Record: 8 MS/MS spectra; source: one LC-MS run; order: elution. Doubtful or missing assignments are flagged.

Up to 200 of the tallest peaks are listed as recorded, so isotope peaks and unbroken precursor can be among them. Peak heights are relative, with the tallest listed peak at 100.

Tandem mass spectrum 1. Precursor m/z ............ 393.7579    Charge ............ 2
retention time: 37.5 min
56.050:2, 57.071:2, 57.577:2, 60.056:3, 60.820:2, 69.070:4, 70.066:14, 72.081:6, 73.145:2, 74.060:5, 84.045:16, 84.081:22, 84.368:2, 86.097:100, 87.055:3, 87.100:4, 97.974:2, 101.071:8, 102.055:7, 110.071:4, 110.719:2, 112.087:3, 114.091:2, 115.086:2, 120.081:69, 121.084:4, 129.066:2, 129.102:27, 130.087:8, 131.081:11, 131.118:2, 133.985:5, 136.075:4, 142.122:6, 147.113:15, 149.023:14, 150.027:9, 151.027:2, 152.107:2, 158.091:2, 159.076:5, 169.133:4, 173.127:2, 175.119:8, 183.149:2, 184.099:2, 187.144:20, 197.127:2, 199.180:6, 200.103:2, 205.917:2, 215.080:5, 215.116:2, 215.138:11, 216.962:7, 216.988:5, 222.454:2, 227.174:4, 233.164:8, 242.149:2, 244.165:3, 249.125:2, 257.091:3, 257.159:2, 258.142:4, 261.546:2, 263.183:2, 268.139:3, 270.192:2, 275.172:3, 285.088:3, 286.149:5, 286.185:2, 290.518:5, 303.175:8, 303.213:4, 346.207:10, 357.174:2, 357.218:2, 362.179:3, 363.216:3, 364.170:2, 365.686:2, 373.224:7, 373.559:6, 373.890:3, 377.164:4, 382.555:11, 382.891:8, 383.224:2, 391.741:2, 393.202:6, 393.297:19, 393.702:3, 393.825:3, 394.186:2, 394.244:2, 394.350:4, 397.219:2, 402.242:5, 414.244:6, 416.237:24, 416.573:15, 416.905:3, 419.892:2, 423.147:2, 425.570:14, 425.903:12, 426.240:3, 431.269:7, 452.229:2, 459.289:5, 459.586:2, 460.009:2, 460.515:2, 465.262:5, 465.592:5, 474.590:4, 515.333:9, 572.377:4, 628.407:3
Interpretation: LTIIAQK
Assignment confidence: likely
Peak labels:
86.097 → Imm-L/I
129.102 → y1-H2O
84.081 → Imm-K-NH3
187.144 → a2
84.045 → Imm-Q-NH3
147.113 → y1
215.138 → b2
346.207 → y3
130.087 → y1-NH3
101.071 → Imm-Q
459.289 → y4
74.060 → Imm-T
87.100 → Imm-L/I 13C
258.142 → y2-NH3
572.377 → y5
275.172 → y2
257.159 → y2-H2O
197.127 → b2-H2O

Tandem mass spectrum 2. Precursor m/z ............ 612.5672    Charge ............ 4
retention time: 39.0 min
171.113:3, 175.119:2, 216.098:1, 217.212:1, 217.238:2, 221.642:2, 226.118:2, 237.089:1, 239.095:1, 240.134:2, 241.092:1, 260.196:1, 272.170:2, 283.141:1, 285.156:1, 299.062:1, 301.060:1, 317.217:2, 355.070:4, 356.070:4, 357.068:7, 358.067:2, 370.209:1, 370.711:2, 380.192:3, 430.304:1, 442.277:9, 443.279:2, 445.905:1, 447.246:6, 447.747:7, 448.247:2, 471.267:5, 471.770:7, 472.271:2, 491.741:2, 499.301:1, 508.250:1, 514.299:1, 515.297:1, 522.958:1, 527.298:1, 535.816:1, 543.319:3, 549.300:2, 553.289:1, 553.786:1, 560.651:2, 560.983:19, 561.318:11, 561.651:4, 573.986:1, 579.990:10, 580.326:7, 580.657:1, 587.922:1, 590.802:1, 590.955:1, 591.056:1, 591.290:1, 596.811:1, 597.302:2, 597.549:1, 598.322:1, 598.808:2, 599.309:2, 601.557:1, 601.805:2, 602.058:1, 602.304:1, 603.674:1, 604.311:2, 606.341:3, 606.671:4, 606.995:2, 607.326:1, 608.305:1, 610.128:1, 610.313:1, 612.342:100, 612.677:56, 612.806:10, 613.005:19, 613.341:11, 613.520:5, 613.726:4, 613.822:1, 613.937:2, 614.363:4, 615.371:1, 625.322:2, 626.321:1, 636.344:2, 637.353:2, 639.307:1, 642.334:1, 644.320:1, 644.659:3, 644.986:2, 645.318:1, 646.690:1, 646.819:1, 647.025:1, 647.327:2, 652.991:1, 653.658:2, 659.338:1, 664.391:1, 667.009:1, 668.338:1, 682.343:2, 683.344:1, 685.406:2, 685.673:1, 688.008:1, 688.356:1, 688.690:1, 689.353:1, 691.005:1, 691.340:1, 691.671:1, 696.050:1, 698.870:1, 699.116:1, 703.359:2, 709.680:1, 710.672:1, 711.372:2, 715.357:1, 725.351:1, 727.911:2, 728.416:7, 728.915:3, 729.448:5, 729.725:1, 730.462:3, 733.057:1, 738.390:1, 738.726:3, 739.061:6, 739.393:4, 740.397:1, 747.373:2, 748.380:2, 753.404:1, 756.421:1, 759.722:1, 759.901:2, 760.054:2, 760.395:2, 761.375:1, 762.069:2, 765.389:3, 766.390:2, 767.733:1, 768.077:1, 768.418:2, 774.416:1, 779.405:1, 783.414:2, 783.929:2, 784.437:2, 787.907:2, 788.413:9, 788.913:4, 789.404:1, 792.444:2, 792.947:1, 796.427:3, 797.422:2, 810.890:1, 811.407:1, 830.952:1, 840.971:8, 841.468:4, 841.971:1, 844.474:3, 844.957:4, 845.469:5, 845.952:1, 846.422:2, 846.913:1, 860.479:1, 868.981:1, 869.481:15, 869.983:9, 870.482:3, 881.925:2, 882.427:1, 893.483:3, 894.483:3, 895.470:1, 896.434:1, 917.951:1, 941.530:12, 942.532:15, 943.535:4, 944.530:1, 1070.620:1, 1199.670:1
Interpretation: none found

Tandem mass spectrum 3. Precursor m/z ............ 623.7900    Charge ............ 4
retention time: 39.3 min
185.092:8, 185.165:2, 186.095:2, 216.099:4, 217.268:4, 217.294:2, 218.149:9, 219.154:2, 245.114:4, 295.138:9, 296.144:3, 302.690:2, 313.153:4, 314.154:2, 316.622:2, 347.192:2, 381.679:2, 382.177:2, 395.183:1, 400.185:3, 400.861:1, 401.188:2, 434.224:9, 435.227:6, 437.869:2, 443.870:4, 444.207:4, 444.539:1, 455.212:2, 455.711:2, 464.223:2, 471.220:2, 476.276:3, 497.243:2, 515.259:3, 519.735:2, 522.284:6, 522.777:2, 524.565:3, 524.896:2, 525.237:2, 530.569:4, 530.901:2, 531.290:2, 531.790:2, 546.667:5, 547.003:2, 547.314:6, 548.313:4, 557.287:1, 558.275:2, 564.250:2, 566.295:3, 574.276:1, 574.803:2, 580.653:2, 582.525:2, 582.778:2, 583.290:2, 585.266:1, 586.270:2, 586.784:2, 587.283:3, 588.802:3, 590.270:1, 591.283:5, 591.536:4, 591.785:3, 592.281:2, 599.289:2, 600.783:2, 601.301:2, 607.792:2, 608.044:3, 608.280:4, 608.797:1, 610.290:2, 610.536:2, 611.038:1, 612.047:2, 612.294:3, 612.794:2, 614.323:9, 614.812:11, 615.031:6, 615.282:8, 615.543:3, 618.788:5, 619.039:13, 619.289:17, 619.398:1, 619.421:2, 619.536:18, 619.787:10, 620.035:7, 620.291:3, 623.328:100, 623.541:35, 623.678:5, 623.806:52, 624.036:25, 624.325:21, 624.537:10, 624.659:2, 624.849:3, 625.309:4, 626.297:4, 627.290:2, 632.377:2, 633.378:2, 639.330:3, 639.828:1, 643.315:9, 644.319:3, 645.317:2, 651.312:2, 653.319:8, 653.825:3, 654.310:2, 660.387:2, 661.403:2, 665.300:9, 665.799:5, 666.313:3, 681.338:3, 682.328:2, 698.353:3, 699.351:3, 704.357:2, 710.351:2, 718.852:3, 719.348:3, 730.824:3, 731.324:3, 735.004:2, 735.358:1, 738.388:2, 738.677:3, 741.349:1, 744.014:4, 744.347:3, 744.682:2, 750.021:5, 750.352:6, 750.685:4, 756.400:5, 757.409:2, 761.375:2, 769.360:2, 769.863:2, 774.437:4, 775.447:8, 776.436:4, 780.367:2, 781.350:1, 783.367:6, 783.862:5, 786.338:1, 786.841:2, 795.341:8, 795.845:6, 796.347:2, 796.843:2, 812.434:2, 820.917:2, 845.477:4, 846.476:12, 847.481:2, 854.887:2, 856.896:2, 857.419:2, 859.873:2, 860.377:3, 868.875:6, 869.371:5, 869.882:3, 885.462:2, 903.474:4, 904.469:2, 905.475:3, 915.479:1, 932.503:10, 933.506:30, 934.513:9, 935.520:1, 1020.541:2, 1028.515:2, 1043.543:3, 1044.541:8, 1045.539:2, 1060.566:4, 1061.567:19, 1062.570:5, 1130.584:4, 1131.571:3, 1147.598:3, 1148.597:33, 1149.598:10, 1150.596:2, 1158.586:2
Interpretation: not identified

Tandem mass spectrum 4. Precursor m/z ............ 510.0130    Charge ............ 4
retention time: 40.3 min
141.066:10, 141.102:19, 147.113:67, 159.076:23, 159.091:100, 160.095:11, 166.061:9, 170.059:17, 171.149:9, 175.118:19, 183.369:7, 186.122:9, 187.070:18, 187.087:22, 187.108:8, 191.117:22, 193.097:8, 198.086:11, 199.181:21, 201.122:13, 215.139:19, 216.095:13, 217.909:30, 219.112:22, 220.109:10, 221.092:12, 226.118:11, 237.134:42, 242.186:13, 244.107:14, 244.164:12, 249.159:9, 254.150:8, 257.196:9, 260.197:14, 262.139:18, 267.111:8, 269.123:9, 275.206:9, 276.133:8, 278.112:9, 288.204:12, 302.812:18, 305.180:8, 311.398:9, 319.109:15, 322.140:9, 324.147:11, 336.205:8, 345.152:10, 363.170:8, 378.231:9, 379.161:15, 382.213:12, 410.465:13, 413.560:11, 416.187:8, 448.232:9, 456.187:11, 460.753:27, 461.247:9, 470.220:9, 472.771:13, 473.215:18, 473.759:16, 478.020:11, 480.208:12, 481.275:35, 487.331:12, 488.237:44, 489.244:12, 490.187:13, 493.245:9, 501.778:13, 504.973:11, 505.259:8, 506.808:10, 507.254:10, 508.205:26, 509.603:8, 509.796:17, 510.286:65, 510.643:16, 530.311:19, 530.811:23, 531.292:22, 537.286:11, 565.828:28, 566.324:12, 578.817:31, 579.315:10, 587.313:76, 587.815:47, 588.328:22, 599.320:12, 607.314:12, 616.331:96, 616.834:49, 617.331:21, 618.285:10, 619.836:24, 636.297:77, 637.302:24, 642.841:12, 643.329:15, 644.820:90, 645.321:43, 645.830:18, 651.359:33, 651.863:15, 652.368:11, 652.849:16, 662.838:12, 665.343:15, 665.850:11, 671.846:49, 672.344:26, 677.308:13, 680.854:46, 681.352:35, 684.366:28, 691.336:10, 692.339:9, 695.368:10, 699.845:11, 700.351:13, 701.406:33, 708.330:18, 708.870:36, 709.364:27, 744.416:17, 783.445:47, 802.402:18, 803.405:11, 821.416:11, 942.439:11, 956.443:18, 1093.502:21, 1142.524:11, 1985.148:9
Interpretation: unassigned

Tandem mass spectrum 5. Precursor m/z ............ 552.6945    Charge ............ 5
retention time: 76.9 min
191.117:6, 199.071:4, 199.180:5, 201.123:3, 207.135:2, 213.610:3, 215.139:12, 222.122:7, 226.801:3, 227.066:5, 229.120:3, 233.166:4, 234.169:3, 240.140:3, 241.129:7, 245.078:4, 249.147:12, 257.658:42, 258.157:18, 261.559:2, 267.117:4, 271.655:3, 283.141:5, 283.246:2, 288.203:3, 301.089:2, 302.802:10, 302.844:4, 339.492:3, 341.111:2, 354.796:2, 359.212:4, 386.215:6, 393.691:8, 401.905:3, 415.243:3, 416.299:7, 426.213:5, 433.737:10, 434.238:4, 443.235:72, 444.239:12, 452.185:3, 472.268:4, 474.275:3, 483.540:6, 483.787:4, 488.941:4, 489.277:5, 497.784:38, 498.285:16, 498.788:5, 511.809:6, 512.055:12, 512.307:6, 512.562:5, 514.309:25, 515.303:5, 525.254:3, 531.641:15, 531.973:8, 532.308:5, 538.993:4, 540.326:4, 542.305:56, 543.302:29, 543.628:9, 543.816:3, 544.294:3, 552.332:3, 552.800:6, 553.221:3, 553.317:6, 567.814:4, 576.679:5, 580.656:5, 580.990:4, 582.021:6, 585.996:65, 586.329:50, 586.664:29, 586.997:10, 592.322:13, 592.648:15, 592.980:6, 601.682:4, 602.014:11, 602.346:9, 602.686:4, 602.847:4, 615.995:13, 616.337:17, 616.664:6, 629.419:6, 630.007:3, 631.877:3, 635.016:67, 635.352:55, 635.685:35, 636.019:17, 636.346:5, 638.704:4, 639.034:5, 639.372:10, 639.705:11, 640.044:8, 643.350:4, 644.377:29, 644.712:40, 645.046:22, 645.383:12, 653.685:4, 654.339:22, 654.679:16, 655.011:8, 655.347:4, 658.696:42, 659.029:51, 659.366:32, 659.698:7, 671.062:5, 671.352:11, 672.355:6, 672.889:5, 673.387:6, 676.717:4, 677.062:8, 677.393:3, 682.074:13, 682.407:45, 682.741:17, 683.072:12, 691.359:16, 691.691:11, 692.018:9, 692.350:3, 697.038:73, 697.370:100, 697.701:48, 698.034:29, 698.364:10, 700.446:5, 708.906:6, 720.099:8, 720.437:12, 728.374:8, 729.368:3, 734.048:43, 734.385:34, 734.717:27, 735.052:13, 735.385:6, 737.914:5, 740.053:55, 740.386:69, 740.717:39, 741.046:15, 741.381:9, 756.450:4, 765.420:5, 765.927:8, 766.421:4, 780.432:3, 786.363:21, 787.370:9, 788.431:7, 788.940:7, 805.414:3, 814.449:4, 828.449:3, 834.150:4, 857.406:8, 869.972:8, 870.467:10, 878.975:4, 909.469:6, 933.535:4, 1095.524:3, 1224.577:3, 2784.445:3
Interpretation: unknown

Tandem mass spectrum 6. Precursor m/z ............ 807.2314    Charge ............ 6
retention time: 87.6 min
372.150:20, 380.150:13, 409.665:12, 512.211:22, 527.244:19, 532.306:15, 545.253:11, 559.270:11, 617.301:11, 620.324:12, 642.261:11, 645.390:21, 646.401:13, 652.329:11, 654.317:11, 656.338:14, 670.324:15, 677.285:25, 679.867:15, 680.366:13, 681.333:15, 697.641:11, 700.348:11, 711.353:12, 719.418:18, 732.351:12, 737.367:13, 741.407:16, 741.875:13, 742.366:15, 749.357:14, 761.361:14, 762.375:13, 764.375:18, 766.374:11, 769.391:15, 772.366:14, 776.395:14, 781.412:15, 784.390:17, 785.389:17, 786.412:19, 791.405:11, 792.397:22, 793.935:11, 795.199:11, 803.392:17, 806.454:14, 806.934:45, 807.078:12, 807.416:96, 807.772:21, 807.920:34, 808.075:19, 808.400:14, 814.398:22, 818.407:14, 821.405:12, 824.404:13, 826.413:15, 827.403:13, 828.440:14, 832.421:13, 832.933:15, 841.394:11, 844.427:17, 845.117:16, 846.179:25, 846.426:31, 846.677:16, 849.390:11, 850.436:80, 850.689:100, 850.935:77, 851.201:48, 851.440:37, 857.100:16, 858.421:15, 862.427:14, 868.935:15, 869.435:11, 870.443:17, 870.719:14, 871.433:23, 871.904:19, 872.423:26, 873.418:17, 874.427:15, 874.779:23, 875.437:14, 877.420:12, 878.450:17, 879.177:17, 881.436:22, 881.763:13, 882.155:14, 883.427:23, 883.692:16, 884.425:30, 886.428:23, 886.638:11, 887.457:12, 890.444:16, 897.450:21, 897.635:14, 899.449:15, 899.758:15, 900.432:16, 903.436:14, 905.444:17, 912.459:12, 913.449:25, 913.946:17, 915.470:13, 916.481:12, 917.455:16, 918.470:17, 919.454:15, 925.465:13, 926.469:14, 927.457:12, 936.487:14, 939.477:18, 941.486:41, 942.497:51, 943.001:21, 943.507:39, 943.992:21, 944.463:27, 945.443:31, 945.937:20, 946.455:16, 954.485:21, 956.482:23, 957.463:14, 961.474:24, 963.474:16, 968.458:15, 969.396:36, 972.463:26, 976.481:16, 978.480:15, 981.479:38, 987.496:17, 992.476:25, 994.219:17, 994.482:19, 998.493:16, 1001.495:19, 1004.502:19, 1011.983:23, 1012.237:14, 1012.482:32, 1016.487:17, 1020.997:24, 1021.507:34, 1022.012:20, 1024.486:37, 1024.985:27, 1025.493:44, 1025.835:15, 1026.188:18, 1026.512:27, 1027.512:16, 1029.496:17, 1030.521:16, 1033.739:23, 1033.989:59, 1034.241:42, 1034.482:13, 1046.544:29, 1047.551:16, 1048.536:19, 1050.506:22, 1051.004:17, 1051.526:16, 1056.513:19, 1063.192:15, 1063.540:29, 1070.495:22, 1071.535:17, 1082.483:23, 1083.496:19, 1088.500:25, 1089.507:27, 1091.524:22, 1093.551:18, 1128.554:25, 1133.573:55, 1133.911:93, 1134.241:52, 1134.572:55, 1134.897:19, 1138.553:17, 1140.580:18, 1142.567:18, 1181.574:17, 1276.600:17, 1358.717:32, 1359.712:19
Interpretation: none found

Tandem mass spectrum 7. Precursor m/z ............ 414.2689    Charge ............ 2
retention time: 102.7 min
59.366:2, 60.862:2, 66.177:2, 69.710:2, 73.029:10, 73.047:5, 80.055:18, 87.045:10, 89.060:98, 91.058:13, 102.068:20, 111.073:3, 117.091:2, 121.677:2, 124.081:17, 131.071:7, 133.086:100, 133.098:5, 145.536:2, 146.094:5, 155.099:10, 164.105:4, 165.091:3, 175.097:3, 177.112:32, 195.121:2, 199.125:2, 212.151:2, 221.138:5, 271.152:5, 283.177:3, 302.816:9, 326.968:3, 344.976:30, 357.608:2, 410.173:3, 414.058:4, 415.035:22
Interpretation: none found

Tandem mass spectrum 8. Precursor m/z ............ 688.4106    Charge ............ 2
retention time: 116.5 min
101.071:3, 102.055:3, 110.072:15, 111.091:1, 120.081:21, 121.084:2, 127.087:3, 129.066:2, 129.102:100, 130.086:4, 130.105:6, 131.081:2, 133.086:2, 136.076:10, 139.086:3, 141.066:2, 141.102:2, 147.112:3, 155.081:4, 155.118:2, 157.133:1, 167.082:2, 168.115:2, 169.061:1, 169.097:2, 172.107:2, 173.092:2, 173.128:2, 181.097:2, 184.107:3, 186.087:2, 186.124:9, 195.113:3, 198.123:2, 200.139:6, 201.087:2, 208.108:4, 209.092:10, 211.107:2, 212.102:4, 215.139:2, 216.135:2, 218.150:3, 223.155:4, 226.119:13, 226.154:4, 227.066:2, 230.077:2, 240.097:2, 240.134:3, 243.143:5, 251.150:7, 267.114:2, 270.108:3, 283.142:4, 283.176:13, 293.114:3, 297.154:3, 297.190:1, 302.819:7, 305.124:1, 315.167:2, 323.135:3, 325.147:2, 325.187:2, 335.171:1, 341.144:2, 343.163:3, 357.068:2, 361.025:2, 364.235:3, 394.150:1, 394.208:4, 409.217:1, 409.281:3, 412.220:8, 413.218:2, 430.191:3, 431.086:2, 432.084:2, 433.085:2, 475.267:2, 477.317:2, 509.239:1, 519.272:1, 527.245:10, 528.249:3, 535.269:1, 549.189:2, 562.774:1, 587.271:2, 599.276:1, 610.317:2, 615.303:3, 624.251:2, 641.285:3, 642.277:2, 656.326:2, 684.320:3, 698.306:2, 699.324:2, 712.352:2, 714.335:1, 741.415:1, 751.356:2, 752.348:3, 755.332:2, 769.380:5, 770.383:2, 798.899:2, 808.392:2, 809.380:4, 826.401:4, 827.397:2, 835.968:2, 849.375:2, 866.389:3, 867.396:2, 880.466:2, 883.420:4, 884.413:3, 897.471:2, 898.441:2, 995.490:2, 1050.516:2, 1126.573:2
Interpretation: no reliable match

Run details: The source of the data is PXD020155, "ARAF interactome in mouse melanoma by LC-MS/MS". Sample source (organism): Mus musculus. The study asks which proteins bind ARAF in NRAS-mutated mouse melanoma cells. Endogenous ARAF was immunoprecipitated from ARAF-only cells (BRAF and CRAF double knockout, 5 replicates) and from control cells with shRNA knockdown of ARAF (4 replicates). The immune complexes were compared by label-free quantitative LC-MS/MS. Sample details: strain: NRAS-mutated mouse melanoma cells; material: cultured melanoma cells; medium: HAM F-12 with 10% fetal bovine serum; extract: anti-ARAF immunoprecipitation, on-bead tryptic digest. Proteins were subjected to digestion with trypsin. Spectra were acquired by HCD fragmentation; the instrument was Q Exactive HF-X.